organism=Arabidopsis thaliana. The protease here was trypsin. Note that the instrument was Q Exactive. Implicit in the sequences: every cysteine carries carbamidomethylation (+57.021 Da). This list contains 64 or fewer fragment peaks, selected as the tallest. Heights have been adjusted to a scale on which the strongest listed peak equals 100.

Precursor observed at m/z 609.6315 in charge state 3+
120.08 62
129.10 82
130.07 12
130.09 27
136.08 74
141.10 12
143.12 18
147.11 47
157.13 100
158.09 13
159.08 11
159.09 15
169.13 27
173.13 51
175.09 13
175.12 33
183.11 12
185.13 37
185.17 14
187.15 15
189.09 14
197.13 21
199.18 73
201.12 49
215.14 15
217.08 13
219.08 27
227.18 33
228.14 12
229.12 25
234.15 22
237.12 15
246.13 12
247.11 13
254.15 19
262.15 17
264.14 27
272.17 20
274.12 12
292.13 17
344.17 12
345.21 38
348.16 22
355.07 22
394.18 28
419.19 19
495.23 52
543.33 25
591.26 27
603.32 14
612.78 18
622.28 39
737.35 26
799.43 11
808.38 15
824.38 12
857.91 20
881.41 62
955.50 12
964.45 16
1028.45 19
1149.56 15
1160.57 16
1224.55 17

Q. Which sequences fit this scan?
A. {"AISLM(+15.99)APVM(+15.99)GSEITCSK": 0.99}

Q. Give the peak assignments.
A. [(147.11, "y1"), (234.15, "y2"), (394.18, "y3"), (495.23, "y4"), (737.35, "y6"), (824.38, "y7"), (881.41, "y8"), (1028.45, "y9"), (1224.55, "y11"), (612.78, "y11++"), (185.13, "b2"), (272.17, "b3"), (603.32, "b6"), (799.43, "b8"), (129.10, "y1-H2O"), (130.09, "y1-NH3"), (964.45, "y9-CH4SO"), (1160.57, "y11-CH4SO"), (254.15, "b3-H2O"), (157.13, "a2"), (344.17, "int. PVM(+15.99)"), (348.16, "int. SLM(+15.99)")]

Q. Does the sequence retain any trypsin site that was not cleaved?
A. No.